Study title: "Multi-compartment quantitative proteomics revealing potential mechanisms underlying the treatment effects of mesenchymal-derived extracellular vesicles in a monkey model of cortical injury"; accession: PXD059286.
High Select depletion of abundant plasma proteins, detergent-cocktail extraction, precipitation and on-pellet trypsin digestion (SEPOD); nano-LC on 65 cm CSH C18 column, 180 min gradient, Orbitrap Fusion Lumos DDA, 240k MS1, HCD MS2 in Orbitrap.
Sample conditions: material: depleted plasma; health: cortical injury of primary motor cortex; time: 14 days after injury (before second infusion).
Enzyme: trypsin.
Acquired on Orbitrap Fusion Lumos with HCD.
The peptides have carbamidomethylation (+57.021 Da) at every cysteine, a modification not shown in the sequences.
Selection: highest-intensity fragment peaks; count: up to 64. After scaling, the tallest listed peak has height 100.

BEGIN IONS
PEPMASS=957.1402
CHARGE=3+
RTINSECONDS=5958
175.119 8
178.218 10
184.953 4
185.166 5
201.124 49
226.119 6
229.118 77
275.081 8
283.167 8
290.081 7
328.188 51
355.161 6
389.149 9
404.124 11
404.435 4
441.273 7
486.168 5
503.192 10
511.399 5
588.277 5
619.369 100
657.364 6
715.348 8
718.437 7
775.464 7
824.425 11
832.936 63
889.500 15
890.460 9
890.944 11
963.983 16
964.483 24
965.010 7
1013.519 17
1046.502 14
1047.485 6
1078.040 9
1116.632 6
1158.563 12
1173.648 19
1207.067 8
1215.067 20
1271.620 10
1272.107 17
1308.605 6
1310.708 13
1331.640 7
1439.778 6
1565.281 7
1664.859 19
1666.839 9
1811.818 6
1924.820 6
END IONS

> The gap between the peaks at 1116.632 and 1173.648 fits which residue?
Spacing 57.016 -> glycine (G), residue mass 57.021.

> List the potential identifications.
- DLVINCEVFDPQEHGNINGVPPHLR (prob. 0.99)

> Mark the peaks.
175.119 (y1) | 201.124 (a2) | 226.119 (int(PQ)) | 229.118 (b2) | 275.081 (int(NC)) | 290.081 (int(CE)) | 328.188 (b3) | 355.161 (int(PQE)) | 389.149 (int(CEV)) | 404.124 (int(NCE)) | 441.273 (b4) | 503.192 (int(NCEV)) | 619.369 (y5) | 715.348 (b6) | 718.437 (y6) | 775.464 (y7) | 824.425 (y15-17^2) | 832.936 (y15^2) | 889.500 (y8) | 890.460 (y16^2) | 963.983 (y17^2) | 964.483 (y17^2 M+1) | 1013.519 (y18^2) | 1078.040 (y19^2) | 1116.632 (y10) | 1173.648 (y11) | 1215.067 (y21^2) | 1271.620 (y22^2) | 1310.708 (y12) | 1664.859 (y15)